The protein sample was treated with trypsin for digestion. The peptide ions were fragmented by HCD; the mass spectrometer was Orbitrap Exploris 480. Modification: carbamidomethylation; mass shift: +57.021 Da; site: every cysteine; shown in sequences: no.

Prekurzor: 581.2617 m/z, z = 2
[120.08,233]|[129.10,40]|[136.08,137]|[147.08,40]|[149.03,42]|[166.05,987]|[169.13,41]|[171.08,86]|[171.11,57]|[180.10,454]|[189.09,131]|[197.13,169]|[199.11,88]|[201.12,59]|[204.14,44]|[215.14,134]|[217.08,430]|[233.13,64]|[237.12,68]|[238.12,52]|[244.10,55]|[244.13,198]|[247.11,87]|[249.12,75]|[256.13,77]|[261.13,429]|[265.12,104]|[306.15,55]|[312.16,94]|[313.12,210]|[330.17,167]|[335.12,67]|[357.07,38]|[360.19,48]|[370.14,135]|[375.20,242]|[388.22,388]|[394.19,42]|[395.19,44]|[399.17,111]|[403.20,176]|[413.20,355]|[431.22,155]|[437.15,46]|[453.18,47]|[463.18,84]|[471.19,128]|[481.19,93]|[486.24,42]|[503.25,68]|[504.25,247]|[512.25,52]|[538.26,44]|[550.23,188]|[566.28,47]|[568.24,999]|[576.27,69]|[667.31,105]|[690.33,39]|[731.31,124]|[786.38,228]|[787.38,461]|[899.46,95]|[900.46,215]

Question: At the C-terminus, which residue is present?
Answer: That is methionine (M).

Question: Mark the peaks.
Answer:
166.05: y1 +M(+15.99)
313.12: y2 +F
370.14: y3 +G
471.19: y4 +T
568.24: y5 +P
731.31: y6 +Y
217.08: b2 +TD
330.17: b3 +I
431.22: b4 +T
249.12: y2-CH4SO
306.15: y3-CH4SO
453.18: y4-H2O
504.25: y5-CH4SO
550.23: y5-H2O
667.31: y6-CH4SO
312.16: b3-H2O
413.20: b4-H2O
576.27: b5-H2O
189.09: a2
171.11: int. PT-CO
197.13: int. IT-H2O
199.11: int. PT
215.14: int. IT
237.12: int. TY-CO
238.12: int. PTG-H2O
247.11: int. TY-H2O
256.13: int. PTG
265.12: int. TY
403.20: int. PTGF
120.08: imm F
136.08: imm Y

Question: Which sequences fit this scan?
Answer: TDITYPTGFM(+15.99)
Certainty: 0.99

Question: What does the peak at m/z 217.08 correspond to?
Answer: The peak at m/z 217.08 is the ion b2, which here means the first 2 residues (TD), charge 1+.

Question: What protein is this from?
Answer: Small ribosomal subunit protein eS4 (rps4x, Q642H9), residues 78 to 87.